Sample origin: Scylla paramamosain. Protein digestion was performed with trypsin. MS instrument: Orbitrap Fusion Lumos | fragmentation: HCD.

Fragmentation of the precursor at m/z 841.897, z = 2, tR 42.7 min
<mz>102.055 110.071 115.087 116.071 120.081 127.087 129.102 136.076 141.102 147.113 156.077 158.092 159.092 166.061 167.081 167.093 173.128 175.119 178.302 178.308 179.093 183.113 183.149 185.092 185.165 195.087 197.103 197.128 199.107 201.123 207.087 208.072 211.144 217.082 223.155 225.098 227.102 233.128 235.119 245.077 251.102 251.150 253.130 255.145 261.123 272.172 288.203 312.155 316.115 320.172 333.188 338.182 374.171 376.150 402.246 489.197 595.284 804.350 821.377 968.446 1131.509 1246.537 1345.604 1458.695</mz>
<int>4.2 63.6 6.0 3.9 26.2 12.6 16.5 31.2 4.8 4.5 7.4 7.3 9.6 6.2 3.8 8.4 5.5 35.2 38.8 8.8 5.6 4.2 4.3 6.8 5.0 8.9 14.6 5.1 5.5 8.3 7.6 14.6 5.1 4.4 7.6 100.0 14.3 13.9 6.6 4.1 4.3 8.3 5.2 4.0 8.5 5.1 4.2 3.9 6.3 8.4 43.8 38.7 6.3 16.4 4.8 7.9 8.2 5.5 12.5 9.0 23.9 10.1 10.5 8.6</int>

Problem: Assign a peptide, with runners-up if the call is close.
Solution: SHLVDYFPEFDGTR
Certainty: 99%

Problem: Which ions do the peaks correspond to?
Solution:
  102.055 immonium E
  110.071 immonium H
  120.081 immonium F
  136.076 immonium Y
  158.092 y1-NH3
  175.119 y1
  197.103 a2
  199.107 int. PE-CO
  207.087 b2-H2O
  223.155 int. HL-CO
  225.098 b2
  227.102 int. PE
  251.150 int. HL
  320.172 b3-H2O
  333.188 y3
  338.182 b3
  374.171 int. FPE
  489.197 int. PEFD
  595.284 y5
  804.350 y7-NH3
  821.377 y7
  968.446 y8
  1131.509 y9
  1246.537 y10
  1345.604 y11
  1458.695 y12

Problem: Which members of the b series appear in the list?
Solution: b2 and b3.

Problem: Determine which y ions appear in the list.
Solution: y1, y3, y5, y7, y8, y9, y10, y11 and y12.

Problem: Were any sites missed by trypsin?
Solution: Missed cleavages: none.

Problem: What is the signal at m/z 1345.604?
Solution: The ion observed at m/z 1345.604 is y11. It represents the last 11 residues (VDYFPEFDGTR), charge 1+.